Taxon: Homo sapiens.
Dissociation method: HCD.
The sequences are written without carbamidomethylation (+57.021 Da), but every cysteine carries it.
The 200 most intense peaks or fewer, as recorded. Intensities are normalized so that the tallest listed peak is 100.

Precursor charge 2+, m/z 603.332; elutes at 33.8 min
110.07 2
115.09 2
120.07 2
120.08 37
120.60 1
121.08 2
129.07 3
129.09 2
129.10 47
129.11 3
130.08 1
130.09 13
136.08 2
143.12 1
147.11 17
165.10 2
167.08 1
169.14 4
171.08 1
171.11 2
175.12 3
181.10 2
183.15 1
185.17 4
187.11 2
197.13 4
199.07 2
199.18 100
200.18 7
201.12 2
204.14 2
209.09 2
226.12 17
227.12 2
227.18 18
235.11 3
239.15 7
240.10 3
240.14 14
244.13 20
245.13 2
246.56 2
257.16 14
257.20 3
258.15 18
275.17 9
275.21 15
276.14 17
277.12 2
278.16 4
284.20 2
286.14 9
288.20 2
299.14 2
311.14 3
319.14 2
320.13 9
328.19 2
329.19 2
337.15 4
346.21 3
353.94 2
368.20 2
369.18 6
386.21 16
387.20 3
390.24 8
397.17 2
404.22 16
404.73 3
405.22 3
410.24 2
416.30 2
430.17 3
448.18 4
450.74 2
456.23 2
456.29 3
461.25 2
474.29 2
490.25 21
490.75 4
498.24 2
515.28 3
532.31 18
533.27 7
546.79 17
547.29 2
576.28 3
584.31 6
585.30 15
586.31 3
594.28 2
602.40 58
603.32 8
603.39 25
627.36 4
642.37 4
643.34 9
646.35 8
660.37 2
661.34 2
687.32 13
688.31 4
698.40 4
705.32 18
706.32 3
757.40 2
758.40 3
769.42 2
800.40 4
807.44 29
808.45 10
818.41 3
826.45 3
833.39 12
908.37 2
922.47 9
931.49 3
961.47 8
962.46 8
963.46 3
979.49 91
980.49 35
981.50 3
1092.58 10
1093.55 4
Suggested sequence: IIGDFQKEQK
Conf.: almost certain
Other possibilities: n/a
Matched intensity: 61% | Cleavages seen: 8 of 9 | Protein: Synapse-associated protein 1 (SYAP1, Q96A49) | Residues: 100-109 | Stretches of unproven order: K7-E8
Fragment ions:
m/z 120.08: F immonium
m/z 121.08: F immonium isotope
m/z 129.10: y1-18
m/z 130.09: y1-17
m/z 143.12: int. IG-28
m/z 147.11: y1
m/z 171.11: int. IG
m/z 199.18: a2
m/z 200.18: a2 isotope
m/z 227.18: b2
m/z 257.16: y2-18
m/z 258.15: y2-17
m/z 275.17: y2
m/z 276.14: int. FQ
m/z 284.20: b3
m/z 286.14: int. IGD
m/z 320.13: int. GDF
m/z 386.21: y3-18
m/z 404.22: y6^2+
m/z 404.73: y6^2+ isotope
m/z 448.18: int. GDFQ
m/z 490.25: y8^2+
m/z 490.75: y8^2+ isotope
m/z 515.28: y4-17
m/z 532.31: y4
m/z 533.27: int. FQKE
m/z 546.79: y9^2+
m/z 547.29: y9^2+ isotope
m/z 642.37: y5-18
m/z 643.34: y5-17
m/z 660.37: y5
m/z 807.44: y6
m/z 808.45: y6 isotope
m/z 922.47: y7
m/z 931.49: b8
m/z 961.47: y8-18
m/z 962.46: y8-17
m/z 979.49: y8
m/z 980.49: y8 isotope
m/z 1092.58: y9